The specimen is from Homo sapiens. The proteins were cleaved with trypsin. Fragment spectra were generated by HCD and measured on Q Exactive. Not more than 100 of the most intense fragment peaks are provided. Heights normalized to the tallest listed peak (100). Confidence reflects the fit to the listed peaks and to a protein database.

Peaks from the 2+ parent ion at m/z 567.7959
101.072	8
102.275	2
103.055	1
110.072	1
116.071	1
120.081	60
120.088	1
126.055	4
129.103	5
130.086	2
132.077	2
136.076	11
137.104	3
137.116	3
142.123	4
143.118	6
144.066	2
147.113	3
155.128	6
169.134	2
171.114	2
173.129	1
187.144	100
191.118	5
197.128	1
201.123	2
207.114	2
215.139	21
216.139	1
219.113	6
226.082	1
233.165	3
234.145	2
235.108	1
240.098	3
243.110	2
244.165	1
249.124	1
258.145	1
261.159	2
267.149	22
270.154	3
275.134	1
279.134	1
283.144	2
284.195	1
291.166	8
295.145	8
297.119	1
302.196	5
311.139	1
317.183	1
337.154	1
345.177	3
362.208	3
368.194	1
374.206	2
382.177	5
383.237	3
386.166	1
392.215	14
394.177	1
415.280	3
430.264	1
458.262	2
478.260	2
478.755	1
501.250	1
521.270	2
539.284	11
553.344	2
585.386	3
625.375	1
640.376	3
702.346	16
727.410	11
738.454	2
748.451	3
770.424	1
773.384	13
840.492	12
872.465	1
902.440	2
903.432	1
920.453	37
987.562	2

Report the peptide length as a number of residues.
Residue count: 10.

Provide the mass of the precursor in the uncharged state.
The value is 1133.577 Da, the product of (m/z − 1.00728) and 2.

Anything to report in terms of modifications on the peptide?
None.

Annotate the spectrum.
120.08 imm F, 129.10 y_1-18, 130.09 y_1-17, 136.08 imm Y, 147.11 y_1, 187.14 a_2, 191.12 int(FA-28), 197.13 b_2-18, 207.11 int(AY-28), 215.14 b_2, 219.11 int(FA), 233.17 int(IF-28), 234.15 y_2, 235.11 int(AY), 249.12 int(FT), 261.16 int(IF), 283.14 int(YF-28), 291.17 y_3, 311.14 int(YF), 362.21 b_3, 374.21 y_4-18, 382.18 int(FAY), 392.22 y_4, 521.27 y_5-18, 539.28 y_5, 702.35 y_6, 773.38 y_7, 902.44 y_8-18, 903.43 y_8-17, 920.45 y_8

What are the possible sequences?
TIFAYFTGSK 99%

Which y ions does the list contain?
y1, y2, y3, y4, y5, y6, y7 and y8.

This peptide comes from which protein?
Thioredoxin domain-containing protein 17 (TXNDC17, Q9BRA2), residues 26 to 35.